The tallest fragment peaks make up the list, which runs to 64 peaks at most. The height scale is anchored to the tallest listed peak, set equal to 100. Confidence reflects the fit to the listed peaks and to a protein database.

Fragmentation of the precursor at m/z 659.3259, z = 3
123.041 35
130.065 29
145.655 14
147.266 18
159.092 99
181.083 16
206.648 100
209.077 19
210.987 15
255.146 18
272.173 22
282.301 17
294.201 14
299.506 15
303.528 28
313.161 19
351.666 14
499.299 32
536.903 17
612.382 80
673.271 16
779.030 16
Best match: ASQEM[Oxidation]EEPFWIINIPR
ID confidence: 0.60
Alternative assignments: -
Peak identities:
m/z 272.173: y2 +PR
m/z 499.299: y4 +NI
m/z 612.382: y5 +I
m/z 255.146: y2-NH3
m/z 159.092: imm W

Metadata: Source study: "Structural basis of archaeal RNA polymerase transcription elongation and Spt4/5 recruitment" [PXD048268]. In terms of species, the sample is from Pyrococcus furiosus. The sample: material: His-tag affinity eluate from cell lysate; genotype: His-tagged rpoD (RNA polymerase subunit D); treatment: pulldown bait: His-tagged RNA polymerase; time: 12 hours growth; medium: half-strength SME with yeast extract, peptone, pyruvate; setting: 95 °C, anaerobic. Proteins were proteolysed with trypsin. Run on Q Exactive HF.